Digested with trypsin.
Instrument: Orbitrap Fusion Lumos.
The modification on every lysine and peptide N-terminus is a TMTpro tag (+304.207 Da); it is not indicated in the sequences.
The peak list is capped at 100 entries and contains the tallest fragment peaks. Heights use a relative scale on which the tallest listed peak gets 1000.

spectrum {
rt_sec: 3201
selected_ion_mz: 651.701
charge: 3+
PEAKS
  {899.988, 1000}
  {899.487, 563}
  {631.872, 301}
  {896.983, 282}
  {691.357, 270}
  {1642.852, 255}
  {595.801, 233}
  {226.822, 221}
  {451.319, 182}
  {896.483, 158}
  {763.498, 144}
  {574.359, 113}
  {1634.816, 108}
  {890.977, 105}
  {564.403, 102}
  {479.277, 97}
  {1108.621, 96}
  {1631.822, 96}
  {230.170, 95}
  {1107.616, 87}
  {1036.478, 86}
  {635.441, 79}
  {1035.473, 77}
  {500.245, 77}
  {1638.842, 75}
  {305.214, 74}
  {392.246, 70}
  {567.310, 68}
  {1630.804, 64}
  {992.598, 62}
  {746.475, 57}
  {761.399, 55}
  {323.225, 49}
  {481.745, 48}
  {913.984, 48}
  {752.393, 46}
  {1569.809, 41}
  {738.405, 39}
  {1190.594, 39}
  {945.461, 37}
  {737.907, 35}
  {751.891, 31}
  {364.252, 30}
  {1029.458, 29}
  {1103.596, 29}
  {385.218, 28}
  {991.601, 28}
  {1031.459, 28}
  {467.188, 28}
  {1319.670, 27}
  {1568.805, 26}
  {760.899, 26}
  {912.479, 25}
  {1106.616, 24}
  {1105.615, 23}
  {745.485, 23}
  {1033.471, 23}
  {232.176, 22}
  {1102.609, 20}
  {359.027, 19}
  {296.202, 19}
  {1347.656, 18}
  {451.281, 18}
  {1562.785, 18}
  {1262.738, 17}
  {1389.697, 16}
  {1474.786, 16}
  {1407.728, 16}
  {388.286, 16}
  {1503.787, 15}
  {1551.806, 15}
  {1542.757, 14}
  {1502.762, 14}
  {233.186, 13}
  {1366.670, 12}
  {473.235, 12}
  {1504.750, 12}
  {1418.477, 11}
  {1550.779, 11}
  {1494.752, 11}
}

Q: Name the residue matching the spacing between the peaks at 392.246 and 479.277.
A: Spacing 87.031 -> serine (S), residue mass 87.032.

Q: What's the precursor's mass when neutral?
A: 1952.081 Da, where the mass equals 3 times (m/z − 1.00728).

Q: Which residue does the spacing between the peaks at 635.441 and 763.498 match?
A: Delta = 128.057; match: glutamine (Q) (residue mass 128.059).

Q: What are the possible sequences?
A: SSPDDRLDQALK - 99%

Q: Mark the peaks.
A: intact tag 305.214, a1 364.252, int(DRL) 385.218, b1 392.246, a2 451.281, y1 451.319, b6-NH3++ 473.235, b2 479.277, b6++ 481.745, int(DDRL) 500.245, y2 564.403, y7++ 574.359, b8++ 595.801, y8++ 631.872, y3 635.441, b4 691.357, y10++ 737.907, y10++ isotope 738.405, y4-H2O 745.485, y4-NH3 746.475, b11++ 751.891, b11++ isotope 752.393, y4 763.498, b6-NH3 945.461, y6 991.601, b8 1190.594, y8 1262.738, b10 1389.697, a11 1474.786, b11 1502.762